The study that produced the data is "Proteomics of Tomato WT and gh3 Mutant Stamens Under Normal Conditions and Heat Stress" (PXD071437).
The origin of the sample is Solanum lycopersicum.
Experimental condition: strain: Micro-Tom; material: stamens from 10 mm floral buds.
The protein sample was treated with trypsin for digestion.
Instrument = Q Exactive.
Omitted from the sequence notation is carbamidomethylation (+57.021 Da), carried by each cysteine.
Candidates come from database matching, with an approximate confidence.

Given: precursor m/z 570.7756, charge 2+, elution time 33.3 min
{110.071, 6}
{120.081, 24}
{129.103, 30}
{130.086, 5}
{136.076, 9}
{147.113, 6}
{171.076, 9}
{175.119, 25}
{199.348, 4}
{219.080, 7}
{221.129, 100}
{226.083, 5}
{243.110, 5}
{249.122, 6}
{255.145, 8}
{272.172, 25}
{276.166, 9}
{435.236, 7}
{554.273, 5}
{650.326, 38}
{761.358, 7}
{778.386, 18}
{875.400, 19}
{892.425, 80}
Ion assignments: 175.119 [y1+ +R]; 272.172 [y2+ +P]; 435.236 [y3+ +Y]; 650.326 [y5+ +SQ]; 778.386 [y6+ +Q]; 892.425 [y7+ +N]; 249.122 [b2+ +TF]; 255.145 [y2-NH3+]; 761.358 [y6-NH3+]; 875.400 [y7-NH3+]; 221.129 [a2+]; 243.110 [int NQ]; 120.081 [imm(F)]; 136.076 [imm(Y)]
Peptide: TFNQSQYPR [almost certain, 99%]
Modified residues: none | Formula: C50H73N15O16 | Mass error: +0.6 ppm | Intensity explained: 81% | Bonds covered: 6 of 8 | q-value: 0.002